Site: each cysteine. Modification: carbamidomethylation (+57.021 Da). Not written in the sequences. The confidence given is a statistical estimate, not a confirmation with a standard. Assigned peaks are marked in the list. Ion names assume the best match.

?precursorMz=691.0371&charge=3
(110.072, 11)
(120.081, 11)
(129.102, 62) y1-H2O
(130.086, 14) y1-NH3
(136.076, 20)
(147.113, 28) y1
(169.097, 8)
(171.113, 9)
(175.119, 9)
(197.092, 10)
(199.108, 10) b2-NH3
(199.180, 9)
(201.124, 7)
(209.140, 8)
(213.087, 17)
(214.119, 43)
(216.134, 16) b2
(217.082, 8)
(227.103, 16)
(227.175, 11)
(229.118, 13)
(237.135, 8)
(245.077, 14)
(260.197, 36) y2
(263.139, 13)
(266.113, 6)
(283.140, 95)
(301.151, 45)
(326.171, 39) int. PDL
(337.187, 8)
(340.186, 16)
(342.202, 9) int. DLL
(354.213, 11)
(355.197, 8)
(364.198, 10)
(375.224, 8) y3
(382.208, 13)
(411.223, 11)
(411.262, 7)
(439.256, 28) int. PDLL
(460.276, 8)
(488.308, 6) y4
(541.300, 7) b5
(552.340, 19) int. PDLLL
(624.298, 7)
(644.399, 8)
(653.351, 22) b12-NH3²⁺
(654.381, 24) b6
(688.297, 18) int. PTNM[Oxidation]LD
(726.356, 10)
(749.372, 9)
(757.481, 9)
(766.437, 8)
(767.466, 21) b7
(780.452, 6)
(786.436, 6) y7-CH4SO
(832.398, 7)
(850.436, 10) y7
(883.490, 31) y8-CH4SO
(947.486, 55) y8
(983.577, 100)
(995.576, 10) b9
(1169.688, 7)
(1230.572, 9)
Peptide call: SKPDLLLLDEPTNM[Oxidation]LDIK
Confidence in the match: 99%
Mods: oxidation on M14
Formula: C91H155N21O31S
Theoretical neutral mass: 2070.0919 Da
Mass error: -1.2 ppm
Bond coverage: 11 of 17
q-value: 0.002
Measured neutral mass: 2070.089 Da
Peptide ends: one end was not made by the enzyme
Residues whose order the peaks leave open: S1-K2, P3-L5, L8-D9, T12-M14

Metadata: The study covers Spodoptera frugiperda and Trichoplusia ni. Sample details: strain: Sf21; material: cells; extract: tryptic peptides, high pH reversed-phase prefractionated; method: MaxQuant Andromeda peak list, HCD FTMS. For digestion, trypsin was used. Processing: isotope clusters collapsed and converted to charge 1; other peaks left as measured.